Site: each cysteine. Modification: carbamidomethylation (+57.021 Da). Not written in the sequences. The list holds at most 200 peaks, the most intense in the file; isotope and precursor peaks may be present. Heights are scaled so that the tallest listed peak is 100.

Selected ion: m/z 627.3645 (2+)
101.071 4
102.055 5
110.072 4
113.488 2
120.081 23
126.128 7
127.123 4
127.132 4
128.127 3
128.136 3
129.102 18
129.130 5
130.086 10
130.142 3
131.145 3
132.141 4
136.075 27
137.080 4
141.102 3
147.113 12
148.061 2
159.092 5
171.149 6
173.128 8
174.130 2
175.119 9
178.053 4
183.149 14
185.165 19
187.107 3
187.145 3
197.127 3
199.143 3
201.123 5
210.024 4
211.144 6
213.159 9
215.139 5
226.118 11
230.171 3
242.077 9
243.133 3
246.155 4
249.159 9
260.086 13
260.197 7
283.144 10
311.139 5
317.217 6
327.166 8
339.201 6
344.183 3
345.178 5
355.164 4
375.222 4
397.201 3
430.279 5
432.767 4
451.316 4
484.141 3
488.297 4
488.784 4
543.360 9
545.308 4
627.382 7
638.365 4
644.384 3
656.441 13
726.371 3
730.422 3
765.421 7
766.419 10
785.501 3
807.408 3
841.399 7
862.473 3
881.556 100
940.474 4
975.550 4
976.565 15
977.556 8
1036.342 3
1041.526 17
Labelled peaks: 175.119 y1, 246.155 y2, 430.279 y4, 543.360 y5, 656.441 y6, 881.556 y8, 260.086 b3, 432.767 y8-NH3²⁺, 242.077 b3-H2O, 355.164 b4-H2O, 339.201 internal-LPQ, 101.071 imm(Q)
Candidate: GDSLPQLLALAR
P(correct): 0.99
Other candidates: none in contention
Molecular formula: C55H96N16O17; Theoretical neutral mass: 1252.7139 Da; Precursor error: +0.4 ppm; Share of listed intensity explained: 29%; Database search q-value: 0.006; Observed mass: 1252.714 Da

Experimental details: Protein cleavage by trypsin. Where isotope peaks gave a fragment's charge, it was converted to its singly charged m/z.